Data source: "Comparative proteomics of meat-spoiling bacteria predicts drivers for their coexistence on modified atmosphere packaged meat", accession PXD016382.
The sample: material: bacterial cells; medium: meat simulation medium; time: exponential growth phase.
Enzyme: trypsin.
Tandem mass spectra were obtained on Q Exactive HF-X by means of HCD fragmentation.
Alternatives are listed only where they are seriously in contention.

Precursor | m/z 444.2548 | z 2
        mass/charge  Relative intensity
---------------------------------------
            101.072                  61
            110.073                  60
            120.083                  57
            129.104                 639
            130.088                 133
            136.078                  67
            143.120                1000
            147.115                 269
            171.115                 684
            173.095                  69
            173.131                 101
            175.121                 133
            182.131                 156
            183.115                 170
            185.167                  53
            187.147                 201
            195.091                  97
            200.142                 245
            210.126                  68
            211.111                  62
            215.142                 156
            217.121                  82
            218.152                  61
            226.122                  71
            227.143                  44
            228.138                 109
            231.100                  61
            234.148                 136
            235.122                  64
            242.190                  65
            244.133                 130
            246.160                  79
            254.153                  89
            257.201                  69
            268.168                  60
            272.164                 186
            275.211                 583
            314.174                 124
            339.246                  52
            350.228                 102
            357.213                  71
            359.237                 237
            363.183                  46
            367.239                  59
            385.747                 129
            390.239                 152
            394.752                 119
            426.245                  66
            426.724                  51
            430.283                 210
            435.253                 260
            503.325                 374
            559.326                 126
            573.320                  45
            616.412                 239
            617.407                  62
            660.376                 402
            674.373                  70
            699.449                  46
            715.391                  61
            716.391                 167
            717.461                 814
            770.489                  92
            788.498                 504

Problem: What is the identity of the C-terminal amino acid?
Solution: It is arginine (R).

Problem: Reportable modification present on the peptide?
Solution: No, none to report.

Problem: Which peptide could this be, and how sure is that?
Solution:
1. QVTEALAR [99%]

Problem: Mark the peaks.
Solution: 101.072 a1, 175.121 y1, 200.142 a2, 210.126 b2-H2O, 211.111 b2-NH3, 228.138 b2, 246.160 y2, 430.283 y4, 435.253 parent-H2O(2+), 559.326 y5, 660.376 y6

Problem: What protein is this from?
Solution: Phosphoglucomutase (KII88_03315, A0AB35FYM2, Leuconostoc gelidum), residues 64 to 71; the same sequence is also encoded elsewhere (other genes: 3).

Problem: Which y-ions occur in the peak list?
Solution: y1, y2, y4, y5 and y6.

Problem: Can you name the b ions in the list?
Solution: b2.